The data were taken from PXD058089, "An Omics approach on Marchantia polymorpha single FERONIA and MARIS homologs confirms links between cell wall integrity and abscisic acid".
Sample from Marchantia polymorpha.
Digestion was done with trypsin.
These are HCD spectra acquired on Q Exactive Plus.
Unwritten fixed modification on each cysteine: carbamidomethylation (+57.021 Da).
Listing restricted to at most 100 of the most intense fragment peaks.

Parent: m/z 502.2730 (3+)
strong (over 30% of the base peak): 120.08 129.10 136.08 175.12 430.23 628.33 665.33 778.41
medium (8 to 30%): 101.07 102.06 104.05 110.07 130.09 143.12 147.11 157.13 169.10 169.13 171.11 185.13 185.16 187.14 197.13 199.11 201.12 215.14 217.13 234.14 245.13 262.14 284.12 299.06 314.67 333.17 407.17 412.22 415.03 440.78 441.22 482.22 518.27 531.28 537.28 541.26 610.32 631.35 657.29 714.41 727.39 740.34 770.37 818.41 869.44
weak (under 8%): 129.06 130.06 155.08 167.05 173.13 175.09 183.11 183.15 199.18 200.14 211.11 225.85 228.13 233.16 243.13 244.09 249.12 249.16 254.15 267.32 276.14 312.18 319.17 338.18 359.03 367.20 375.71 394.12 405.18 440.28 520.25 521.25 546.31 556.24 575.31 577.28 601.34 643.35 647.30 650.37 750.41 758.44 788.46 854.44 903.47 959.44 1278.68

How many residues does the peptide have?
Its length is 13 residues.

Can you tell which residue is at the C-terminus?
Lysine (K)

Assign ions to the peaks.
147.11 y1 +K, 262.14 y2 +D, 333.17 y3 +A, 430.23 y4 +P, 531.28 y5 +T, 628.33 y6 +P, 314.67 y6^2, 727.39 y7 +V, 276.14 b2 +M[Oxidation]K, 405.18 b3 +E, 665.33 b5 +LF, 778.41 b6 +L, 129.10 y1-H2O, 130.09 y1-NH3, 412.22 y4-H2O, 610.32 y6-H2O, 714.41 b6-CH4SO, 750.41 a6, 284.12 PAD internal, 367.20 PTPA internal, 482.22 PTPAD internal, 102.06 immonium E, 104.05 immonium M, 120.08 immonium F

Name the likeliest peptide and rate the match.
  M[Oxidation]KELFLVPTPADK (prob. 99%)

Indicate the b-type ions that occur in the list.
b2, b3, b5 and b6.

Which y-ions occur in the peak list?
y1, y2, y3, y4, y5, y6 and y7.

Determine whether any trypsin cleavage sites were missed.
It contains 1, located after K2.

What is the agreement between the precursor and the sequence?
The calculated value is m/z 502.2742, and the resulting error is -2.3 ppm.